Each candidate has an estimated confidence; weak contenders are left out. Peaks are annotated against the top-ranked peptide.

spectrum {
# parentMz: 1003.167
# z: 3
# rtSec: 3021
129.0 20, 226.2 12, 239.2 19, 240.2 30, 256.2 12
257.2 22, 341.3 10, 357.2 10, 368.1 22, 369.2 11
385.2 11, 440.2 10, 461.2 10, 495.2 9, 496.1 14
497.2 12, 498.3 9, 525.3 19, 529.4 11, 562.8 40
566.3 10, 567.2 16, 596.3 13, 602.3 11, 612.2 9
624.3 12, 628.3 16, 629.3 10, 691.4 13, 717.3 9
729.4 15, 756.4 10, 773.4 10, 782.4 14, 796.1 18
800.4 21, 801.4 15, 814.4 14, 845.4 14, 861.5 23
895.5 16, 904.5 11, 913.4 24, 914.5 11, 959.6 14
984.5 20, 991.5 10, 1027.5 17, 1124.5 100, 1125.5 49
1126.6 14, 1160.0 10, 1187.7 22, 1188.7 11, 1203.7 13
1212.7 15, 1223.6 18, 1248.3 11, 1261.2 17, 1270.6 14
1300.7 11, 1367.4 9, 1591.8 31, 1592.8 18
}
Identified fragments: 1027.5 [y9], 1124.5 [y10], 562.8 [y10(2+)], 1223.6 [y11], 1591.8 [y15], 1212.7 [y23(2+)], 1248.3 [y24(2+)], 257.2 [b2], 385.2 [b3], 991.5 [b19(2+)], 1203.7 [y23-H2O(2+)], 1367.4 [y26-H2O(2+)], 239.2 [b2-H2O], 240.2 [b2-NH3], 368.1 [b3-NH3], 495.2 [b4-H2O], 496.1 [b4-NH3], 566.3 [b5-H2O], 567.2 [b5-NH3], 624.3 [b6-NH3], 1270.6 [b12-H2O], 357.2 [a3], 129.0 [y1-H2O or b2(2+)], 782.4 [b8-NH3 or y7-NH3], 913.4 [b9-NH3 or y8-NH3], 1125.5 [y10 13C], 1592.8 [y15 13C]
Proposed sequence: QQQQAGASMETQKPSAIVPPMTSTYTVK (90%)
PTMs: none
Formula: C128H211N35O44S2
Share of listed intensity explained: 54%
Backbone bonds with an ion: 8 of 27
Source protein: Calcyclin-binding protein (cacybp.S, Q7ZWU4)
Species: Xenopus laevis
Order taken from the database: G6-K13, P14-I17, P20-K28

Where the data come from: The sample material stems from Xenopus laevis. The sample: material: egg extract; extract: biotinylated H3.3 N-terminal tail peptide pull-down, streptavidin beads. The proteins underwent trypsin digestion. Spectra from Orbitrap Fusion, fragmentation method HCD. Expect fragment mass errors of up to 0.5 m/z.